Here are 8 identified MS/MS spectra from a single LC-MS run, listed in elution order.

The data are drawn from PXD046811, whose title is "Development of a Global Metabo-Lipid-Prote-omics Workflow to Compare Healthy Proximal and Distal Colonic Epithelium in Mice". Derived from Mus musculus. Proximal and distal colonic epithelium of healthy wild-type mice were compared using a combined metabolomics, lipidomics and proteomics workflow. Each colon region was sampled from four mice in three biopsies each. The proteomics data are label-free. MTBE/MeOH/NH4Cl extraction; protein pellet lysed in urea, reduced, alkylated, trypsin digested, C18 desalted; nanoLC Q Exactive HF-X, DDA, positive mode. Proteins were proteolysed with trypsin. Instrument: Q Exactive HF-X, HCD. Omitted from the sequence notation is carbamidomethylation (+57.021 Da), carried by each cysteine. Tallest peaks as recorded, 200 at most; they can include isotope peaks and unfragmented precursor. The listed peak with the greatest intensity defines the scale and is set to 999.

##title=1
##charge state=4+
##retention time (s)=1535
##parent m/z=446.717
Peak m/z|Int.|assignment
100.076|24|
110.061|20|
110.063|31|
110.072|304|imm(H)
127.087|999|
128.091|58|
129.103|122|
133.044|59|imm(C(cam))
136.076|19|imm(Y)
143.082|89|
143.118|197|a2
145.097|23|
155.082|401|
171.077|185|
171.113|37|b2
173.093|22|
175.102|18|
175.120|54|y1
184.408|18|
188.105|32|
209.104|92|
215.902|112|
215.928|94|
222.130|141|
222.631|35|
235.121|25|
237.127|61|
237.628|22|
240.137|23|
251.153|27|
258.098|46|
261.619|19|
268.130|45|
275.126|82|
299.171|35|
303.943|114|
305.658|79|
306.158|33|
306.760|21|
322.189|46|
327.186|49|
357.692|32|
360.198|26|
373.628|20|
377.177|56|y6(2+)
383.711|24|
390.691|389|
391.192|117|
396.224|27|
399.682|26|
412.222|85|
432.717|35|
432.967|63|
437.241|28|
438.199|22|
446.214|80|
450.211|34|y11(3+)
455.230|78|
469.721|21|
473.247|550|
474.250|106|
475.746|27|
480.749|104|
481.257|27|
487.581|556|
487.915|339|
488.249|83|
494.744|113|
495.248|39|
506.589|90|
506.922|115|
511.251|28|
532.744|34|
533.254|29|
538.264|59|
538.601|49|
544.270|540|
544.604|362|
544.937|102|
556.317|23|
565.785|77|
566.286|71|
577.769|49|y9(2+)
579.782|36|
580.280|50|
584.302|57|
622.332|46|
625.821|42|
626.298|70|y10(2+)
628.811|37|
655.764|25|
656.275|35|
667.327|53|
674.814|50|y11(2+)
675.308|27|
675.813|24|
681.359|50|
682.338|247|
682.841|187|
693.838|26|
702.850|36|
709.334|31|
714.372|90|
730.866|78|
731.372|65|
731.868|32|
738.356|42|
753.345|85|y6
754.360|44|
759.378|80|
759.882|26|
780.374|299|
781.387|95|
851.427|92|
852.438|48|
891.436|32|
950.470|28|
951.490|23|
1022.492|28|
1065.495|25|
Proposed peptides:
#1 VAHQPPYTHPHCSPR	good, 90%
Calculated monoisotopic mass: 1782.8373 Da | Intensity explained: 9% | Organism: Mus musculus

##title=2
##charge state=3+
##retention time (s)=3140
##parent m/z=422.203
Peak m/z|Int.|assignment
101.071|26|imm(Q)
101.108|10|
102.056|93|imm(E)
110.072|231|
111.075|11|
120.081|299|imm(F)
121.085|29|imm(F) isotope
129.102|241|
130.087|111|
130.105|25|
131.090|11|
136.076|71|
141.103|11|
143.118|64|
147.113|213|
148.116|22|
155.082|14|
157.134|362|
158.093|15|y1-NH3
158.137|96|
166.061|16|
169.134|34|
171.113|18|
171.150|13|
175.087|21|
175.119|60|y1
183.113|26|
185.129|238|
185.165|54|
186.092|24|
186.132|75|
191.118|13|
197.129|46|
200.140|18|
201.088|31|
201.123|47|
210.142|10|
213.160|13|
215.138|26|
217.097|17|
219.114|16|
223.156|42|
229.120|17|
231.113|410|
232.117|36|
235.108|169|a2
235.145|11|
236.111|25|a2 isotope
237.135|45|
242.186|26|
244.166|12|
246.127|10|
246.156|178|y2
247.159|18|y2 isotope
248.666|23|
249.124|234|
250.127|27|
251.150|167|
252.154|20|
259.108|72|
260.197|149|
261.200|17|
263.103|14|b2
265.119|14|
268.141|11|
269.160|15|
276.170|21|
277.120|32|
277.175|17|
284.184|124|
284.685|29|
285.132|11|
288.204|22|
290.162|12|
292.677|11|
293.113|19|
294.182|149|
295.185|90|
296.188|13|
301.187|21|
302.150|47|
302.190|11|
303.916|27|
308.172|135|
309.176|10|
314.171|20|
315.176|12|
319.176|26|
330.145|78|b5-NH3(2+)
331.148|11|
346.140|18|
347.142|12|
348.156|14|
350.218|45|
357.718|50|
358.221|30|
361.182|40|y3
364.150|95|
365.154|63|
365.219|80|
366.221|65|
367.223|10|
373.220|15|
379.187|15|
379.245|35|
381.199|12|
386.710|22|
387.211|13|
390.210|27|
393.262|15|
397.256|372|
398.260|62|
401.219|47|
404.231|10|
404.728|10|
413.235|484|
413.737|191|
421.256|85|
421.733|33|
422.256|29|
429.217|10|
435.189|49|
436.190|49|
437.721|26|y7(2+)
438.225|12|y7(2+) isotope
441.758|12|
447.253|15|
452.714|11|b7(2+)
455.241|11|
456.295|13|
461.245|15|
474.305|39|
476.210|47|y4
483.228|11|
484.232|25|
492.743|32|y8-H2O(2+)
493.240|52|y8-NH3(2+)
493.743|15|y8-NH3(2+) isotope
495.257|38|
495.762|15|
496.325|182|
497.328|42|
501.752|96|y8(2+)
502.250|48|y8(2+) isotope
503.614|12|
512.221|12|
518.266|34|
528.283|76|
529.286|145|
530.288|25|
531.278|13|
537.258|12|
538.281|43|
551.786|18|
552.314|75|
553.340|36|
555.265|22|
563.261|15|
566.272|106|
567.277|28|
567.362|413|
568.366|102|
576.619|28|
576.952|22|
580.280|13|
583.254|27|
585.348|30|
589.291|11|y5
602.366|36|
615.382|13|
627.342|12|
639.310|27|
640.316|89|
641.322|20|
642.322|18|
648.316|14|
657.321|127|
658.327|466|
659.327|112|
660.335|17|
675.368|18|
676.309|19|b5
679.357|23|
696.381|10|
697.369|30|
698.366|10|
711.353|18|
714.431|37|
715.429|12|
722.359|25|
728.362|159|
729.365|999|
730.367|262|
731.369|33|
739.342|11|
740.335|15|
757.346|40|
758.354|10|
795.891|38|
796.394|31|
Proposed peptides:
#1 DFQRELDDAR	good, 90%
Calculated monoisotopic mass: 1263.5844 Da | Intensity explained: 11% | Organism: Mus musculus
Further peaks fit a co-eluting peptide: IAEYAFK (2+), giving y1 147.113, b2 185.129, y2 294.182, b3 314.171, y3 365.219, y4 528.283, y5 657.321, y6 728.362

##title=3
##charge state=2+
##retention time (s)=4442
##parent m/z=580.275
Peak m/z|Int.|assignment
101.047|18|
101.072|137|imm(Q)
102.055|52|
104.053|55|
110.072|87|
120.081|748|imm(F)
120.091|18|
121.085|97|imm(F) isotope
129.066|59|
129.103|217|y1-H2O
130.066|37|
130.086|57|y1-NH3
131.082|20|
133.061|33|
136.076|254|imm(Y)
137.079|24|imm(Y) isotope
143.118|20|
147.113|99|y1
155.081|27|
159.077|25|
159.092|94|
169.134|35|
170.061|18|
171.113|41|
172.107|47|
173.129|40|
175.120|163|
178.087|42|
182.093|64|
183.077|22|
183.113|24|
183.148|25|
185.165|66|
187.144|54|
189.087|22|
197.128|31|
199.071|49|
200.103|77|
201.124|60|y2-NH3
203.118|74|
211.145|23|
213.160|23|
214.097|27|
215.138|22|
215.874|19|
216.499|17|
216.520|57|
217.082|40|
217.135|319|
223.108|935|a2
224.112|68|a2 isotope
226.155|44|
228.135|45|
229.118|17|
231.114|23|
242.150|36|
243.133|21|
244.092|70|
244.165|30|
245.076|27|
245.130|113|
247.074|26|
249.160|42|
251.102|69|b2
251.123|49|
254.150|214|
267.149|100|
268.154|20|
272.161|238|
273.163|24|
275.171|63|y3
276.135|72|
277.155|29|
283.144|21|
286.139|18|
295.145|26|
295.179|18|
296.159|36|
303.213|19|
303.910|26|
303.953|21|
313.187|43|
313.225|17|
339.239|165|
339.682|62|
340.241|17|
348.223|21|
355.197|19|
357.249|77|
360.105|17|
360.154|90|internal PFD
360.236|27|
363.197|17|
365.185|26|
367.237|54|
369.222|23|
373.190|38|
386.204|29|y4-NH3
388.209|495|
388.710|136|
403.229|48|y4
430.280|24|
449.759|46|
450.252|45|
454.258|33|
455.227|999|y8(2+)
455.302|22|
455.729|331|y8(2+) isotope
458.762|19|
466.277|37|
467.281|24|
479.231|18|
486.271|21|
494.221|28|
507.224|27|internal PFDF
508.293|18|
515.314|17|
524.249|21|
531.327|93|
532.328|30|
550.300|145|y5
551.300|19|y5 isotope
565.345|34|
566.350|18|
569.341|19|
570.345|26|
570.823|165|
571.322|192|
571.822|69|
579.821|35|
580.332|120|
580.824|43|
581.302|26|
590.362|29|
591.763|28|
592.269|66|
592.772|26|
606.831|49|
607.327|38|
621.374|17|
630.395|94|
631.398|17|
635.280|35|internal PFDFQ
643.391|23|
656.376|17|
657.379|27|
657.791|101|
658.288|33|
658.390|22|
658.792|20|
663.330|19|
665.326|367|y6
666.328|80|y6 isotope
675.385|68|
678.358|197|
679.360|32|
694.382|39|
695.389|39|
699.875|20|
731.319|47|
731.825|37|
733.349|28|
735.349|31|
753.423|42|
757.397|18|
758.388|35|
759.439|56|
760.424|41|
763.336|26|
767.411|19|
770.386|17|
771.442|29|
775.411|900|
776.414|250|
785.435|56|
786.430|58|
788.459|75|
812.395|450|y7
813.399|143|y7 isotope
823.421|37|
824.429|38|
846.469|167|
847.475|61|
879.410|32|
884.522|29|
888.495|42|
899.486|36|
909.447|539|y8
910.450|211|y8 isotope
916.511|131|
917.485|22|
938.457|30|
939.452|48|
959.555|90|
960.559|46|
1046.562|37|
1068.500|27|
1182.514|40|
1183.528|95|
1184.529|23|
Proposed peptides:
#1 SYPFDFQGAK	firm, 99%
Calculated monoisotopic mass: 1158.5346 Da | Intensity explained: 39% | Organism: Mus musculus
Further peaks fit a co-eluting peptide: QALSEVTAALR (2+), giving y1 175.120, b2 200.103, b3 313.187, y4 430.280, y5 531.327, y6 630.395, y7 759.439, y8 846.469, y9 959.555

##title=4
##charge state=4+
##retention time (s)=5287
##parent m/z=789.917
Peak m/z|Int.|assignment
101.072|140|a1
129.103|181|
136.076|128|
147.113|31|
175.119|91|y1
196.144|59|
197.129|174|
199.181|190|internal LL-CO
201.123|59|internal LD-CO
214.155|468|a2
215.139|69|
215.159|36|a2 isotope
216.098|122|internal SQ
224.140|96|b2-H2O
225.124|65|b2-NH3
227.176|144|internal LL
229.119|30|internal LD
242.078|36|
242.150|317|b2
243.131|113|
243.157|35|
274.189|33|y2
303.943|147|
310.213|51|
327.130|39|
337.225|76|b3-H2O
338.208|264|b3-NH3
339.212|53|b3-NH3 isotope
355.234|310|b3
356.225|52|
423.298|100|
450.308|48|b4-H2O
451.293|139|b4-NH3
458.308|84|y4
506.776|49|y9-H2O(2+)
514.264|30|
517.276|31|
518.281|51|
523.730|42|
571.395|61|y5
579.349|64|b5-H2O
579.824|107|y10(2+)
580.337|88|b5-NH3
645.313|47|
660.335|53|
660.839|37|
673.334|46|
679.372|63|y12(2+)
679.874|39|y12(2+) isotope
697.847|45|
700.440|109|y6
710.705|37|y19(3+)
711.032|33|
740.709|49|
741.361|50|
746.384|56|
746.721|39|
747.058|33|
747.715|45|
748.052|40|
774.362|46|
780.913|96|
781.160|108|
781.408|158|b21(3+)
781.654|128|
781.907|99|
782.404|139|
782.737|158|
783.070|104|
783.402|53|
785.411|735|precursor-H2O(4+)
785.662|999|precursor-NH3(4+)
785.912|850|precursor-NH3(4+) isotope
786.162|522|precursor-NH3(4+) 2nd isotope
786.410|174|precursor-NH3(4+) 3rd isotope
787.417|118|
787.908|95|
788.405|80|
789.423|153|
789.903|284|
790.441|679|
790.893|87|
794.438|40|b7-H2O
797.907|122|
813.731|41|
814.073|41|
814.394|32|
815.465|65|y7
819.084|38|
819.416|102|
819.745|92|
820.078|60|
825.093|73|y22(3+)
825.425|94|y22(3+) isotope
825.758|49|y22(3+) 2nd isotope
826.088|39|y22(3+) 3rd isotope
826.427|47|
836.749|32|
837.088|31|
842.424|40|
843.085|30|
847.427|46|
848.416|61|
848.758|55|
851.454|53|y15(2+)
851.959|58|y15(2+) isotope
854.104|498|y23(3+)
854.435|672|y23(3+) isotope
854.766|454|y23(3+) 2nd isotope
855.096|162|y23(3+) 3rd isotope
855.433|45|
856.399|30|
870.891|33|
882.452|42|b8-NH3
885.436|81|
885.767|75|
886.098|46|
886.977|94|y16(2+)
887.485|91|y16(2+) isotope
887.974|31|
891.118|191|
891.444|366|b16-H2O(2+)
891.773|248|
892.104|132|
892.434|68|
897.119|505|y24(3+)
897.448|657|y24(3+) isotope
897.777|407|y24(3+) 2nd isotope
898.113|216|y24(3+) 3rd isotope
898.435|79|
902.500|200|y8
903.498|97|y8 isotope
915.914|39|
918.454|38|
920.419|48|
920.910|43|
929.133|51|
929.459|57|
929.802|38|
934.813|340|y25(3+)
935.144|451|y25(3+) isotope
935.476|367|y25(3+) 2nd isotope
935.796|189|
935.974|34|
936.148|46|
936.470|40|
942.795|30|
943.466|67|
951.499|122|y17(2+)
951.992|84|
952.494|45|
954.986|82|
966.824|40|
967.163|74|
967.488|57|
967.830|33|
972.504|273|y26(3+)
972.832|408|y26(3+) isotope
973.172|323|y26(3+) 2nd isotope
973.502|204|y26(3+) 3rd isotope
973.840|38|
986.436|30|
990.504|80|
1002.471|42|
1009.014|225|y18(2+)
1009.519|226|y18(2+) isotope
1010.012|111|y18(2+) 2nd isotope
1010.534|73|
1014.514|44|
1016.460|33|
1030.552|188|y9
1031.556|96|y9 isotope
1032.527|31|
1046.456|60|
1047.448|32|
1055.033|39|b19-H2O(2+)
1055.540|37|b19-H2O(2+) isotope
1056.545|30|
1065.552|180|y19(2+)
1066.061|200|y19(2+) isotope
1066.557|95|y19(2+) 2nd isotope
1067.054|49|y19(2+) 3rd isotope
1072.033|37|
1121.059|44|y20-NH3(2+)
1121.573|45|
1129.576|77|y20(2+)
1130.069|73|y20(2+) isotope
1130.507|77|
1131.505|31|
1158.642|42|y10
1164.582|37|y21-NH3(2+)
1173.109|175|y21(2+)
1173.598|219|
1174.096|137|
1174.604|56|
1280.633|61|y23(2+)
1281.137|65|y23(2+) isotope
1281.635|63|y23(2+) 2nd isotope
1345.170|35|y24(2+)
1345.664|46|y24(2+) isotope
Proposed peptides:
#1 QLLLESQSQLDEAKSEAQKQSDELALVR	firm, 99%
Calculated monoisotopic mass: 3155.6310 Da | Intensity explained: 66% | Organism: Mus musculus

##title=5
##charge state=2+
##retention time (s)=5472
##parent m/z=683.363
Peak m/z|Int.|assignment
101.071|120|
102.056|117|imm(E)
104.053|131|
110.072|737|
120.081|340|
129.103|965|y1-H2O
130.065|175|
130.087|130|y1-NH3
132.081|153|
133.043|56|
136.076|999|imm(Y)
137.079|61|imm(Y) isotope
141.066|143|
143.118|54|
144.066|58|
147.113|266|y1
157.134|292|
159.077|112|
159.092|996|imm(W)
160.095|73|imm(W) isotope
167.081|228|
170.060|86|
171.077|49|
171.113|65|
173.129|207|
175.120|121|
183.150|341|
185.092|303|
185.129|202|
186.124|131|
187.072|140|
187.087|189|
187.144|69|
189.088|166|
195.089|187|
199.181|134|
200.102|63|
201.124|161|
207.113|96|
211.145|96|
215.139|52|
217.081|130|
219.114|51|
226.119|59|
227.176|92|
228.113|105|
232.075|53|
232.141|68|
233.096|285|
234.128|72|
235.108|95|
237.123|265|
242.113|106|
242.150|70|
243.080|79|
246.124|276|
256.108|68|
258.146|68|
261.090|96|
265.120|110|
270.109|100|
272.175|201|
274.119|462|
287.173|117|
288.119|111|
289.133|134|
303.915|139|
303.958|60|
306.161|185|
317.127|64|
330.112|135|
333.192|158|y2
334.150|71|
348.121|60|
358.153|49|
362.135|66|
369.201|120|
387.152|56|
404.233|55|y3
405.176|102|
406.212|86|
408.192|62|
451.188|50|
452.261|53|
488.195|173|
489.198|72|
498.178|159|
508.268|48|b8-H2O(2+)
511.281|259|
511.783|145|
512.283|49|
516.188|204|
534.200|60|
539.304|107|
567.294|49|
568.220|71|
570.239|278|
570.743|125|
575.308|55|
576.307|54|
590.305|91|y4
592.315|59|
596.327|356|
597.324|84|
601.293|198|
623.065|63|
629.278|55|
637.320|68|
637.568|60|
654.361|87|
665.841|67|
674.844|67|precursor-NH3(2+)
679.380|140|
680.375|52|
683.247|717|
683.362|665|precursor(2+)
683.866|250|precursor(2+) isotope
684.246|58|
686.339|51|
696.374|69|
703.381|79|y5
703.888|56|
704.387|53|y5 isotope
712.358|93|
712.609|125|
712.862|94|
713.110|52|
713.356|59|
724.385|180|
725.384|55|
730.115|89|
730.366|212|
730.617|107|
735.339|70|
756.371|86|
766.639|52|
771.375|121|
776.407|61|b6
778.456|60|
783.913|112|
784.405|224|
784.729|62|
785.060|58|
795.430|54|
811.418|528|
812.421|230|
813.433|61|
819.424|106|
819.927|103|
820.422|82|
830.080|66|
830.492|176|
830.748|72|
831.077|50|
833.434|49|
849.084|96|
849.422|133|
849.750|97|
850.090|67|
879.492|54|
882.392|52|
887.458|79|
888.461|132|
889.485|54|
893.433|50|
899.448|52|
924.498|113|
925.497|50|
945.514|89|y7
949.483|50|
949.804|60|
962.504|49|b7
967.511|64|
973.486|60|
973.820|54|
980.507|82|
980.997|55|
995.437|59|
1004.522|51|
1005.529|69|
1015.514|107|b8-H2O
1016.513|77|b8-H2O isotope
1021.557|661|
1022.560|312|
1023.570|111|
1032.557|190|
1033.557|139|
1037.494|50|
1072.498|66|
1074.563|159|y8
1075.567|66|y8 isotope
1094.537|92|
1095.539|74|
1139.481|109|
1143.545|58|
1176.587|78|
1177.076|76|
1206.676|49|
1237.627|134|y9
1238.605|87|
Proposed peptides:
#1 KYEELLWAWK	firm, 99%
Calculated monoisotopic mass: 1364.7129 Da | Intensity explained: 21% | Organism: Mus musculus

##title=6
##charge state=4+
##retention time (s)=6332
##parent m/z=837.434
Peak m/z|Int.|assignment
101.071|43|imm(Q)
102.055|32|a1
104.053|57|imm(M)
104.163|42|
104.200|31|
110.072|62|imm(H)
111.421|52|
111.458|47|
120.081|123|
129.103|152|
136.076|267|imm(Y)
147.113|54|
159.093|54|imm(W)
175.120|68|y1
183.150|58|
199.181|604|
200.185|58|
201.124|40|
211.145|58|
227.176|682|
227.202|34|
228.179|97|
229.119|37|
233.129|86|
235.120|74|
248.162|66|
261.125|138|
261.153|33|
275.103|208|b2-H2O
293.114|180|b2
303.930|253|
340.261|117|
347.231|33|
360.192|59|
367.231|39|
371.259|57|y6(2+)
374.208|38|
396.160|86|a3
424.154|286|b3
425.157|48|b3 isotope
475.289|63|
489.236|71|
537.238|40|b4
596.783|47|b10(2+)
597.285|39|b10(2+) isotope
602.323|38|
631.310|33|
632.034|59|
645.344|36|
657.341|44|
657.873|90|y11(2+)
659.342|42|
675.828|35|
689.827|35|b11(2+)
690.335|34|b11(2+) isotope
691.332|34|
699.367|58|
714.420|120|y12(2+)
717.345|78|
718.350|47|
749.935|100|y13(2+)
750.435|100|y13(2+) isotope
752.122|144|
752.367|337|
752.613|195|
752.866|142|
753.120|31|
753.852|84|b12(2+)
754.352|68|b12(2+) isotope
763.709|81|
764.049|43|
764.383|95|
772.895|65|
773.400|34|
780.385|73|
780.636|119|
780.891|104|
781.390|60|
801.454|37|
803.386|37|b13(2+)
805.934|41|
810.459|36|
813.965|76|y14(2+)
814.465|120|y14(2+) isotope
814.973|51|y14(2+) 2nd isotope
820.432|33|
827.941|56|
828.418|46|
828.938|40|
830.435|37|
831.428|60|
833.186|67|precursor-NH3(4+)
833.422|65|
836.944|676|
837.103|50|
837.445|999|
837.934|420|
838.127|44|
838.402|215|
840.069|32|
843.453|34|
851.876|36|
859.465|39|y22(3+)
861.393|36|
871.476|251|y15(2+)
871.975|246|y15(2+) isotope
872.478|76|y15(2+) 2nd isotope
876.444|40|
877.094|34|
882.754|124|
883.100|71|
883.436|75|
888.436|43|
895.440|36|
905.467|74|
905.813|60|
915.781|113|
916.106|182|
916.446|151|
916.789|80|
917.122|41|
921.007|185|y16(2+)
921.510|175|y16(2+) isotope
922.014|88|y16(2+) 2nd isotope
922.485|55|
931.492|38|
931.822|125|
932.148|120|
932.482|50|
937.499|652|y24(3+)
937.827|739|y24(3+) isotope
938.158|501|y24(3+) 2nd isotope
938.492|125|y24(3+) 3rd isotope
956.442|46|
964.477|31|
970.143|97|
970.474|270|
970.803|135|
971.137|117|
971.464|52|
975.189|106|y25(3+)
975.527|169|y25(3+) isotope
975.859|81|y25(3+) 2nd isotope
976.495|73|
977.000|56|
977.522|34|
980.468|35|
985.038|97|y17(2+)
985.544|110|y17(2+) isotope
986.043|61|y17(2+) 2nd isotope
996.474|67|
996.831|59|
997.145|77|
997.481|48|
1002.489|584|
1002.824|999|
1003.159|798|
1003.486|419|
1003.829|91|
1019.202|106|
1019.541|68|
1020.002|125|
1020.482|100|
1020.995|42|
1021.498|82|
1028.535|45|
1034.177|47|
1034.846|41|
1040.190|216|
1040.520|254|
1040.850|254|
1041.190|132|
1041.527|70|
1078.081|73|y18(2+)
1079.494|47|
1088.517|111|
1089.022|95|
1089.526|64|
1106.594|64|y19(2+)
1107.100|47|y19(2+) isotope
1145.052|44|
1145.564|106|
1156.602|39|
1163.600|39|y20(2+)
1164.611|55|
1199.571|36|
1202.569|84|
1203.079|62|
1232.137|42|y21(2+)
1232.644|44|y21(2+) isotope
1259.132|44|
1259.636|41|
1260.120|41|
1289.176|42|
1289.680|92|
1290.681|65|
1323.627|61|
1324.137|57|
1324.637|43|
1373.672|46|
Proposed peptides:
#1 [Acetyl]-SYMLPHLHNGWQVDQAILSEEDRVVVIR	firm, 99%
Calculated monoisotopic mass: 3345.6928 Da | Intensity explained: 28% | Organism: Mus musculus

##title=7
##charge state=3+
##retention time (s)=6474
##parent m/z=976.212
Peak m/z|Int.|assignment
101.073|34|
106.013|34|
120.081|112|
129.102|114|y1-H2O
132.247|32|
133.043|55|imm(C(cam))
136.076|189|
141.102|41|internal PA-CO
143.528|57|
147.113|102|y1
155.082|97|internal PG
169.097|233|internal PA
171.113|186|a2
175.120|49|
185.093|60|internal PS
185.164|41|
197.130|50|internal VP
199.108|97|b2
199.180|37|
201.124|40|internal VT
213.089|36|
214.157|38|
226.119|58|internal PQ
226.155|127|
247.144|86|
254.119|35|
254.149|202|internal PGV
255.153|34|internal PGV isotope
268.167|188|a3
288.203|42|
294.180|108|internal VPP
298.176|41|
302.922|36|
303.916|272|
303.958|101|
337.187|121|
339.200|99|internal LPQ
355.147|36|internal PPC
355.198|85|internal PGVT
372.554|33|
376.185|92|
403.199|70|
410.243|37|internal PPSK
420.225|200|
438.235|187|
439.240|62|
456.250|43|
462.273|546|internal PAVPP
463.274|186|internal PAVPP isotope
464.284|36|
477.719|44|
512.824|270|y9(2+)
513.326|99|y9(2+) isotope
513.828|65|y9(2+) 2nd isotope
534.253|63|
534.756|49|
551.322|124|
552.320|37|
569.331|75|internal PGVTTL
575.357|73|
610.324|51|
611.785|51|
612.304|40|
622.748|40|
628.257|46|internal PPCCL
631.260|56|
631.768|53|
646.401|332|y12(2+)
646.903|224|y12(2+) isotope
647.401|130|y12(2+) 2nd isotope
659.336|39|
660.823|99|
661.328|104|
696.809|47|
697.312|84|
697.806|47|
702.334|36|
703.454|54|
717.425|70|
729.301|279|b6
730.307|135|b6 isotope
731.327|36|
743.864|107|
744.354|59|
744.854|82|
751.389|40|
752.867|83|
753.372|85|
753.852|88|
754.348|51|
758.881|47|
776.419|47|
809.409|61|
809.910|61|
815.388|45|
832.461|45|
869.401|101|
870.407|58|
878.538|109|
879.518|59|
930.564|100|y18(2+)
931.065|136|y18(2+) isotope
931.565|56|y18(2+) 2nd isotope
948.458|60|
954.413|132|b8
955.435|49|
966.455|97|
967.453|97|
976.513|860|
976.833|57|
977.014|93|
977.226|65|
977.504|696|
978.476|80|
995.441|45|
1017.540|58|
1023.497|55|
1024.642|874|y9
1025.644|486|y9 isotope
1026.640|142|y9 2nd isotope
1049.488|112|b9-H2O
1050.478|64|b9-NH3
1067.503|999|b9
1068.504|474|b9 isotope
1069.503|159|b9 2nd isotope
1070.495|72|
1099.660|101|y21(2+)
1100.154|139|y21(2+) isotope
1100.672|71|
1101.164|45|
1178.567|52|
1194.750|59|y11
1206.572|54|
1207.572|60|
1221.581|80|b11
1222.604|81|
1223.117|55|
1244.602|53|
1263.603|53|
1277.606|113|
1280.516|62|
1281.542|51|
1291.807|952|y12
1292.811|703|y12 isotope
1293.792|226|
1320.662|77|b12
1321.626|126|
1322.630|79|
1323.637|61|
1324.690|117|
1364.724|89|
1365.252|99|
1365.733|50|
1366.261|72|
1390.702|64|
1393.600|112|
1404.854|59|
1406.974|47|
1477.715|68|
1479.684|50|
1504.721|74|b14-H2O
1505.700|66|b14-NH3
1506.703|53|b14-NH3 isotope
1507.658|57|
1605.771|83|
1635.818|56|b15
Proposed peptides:
#1 TPPCCLPQIPGVTTLPAVPPSKLELLK	good, 90%
Calculated monoisotopic mass: 2925.6072 Da | Intensity explained: 53% | Organism: Mus musculus

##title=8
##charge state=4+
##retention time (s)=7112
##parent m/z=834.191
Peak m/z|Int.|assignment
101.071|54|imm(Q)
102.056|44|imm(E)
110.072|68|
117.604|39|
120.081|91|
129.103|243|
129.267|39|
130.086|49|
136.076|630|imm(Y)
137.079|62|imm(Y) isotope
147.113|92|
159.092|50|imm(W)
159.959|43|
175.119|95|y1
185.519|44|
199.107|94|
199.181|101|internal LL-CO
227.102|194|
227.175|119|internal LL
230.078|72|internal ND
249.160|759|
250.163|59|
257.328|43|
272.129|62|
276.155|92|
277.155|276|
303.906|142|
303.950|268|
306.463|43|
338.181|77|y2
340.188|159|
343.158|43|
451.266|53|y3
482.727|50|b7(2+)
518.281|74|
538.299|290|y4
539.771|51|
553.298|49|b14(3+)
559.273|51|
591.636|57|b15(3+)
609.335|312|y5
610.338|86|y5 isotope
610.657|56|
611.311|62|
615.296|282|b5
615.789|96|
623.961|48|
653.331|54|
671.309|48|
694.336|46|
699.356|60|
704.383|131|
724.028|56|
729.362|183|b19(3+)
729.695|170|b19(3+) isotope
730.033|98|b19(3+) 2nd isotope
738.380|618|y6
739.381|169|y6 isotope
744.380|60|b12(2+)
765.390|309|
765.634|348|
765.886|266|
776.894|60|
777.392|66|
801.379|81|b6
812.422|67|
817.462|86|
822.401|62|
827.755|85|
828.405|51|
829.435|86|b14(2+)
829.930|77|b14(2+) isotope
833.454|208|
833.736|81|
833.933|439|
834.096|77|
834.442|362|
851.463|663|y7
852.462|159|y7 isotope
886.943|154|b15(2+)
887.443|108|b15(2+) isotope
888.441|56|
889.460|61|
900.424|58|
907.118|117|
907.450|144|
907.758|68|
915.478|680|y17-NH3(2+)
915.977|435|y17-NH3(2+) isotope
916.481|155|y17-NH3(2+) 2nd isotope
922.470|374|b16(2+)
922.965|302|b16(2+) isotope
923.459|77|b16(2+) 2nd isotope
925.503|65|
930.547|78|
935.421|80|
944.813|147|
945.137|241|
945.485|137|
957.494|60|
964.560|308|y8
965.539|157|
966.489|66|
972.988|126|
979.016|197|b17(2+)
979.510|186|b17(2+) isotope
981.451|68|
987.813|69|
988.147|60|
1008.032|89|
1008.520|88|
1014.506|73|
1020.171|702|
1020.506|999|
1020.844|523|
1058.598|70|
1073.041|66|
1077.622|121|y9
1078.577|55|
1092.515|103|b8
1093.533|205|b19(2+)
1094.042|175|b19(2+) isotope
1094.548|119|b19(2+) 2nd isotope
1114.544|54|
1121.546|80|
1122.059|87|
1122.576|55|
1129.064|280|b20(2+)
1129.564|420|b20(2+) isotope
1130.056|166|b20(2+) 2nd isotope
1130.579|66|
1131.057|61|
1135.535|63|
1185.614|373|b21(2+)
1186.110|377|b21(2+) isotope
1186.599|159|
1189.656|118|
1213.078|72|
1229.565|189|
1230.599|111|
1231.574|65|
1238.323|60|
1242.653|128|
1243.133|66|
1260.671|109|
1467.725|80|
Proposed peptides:
#1 RGQICWYQKPGIGLDAINDALLLEASIYR	firm, 99%
Calculated monoisotopic mass: 3332.7340 Da | Intensity explained: 45% | Organism: Mus musculus
Further peaks fit a co-eluting peptide: YLPELMAEKDSLDPSFTHAMQLLSVEIEK (4+), giving y1 147.113, y2 276.155, b2 277.155, y4 518.281, y6 704.383, y7 817.462, y8 930.547, y10 1189.656